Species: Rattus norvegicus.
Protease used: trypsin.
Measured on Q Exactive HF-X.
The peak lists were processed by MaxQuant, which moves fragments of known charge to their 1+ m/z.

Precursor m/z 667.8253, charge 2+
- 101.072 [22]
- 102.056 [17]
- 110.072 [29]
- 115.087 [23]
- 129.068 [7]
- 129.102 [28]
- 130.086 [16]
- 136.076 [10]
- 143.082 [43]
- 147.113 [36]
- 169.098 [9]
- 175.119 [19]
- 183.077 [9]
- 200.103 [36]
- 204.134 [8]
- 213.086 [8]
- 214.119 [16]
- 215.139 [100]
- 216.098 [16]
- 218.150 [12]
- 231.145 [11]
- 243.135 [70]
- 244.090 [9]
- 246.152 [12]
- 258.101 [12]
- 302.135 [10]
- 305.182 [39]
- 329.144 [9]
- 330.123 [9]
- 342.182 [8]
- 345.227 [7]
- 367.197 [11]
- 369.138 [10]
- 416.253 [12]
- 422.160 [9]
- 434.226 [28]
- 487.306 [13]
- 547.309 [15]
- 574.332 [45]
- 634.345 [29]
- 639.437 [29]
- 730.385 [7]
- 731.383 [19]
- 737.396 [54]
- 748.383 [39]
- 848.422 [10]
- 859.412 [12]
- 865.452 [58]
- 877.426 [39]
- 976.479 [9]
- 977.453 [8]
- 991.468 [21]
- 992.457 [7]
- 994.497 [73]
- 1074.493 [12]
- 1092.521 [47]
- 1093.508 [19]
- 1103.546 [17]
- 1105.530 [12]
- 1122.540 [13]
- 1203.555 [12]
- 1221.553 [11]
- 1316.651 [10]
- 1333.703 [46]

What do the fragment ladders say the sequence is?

The precursor is at m/z 667.8253, its charge is 2+, and its neutral mass is 1333.636 Da.

y series from the C-terminal end, starting value H2O + H+ (19.018):
y1 147.113: +128.095 = K
y2 218.150: +71.037 = A
y3 305.182: +87.032 = S
y4 434.226: +129.044 = E
y5 547.309: +113.083 = L/I
y6 634.345: +87.036 = S
y7 748.383: +114.038 = N
y8 877.426: +129.043 = E
y9 991.468: +114.042 = N
y10 1092.521: +101.053 = T
y11 1221.553: +129.032 = E
MH+ minus the last y ion: 113.09 = L/I

Peptide: IETNENSLESAK | calculated mass: 1333.636 Da. The steps do not tell L from I, so the letters chosen there are not shown by the ladders.

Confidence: 0.99
Peak assignments:
ion	m/z
Imm-E	102.056
y1-H2O	129.102
y1-NH3	130.086
y1	147.113
a2	215.139
y2	218.150
b2	243.135
y3	305.182
y4	434.226
y5	547.309
y6	634.345
y7	748.383
y8-H2O	859.412
y8	877.426
y9	991.468
y10	1092.521
y11-H2O	1203.555
y11	1221.553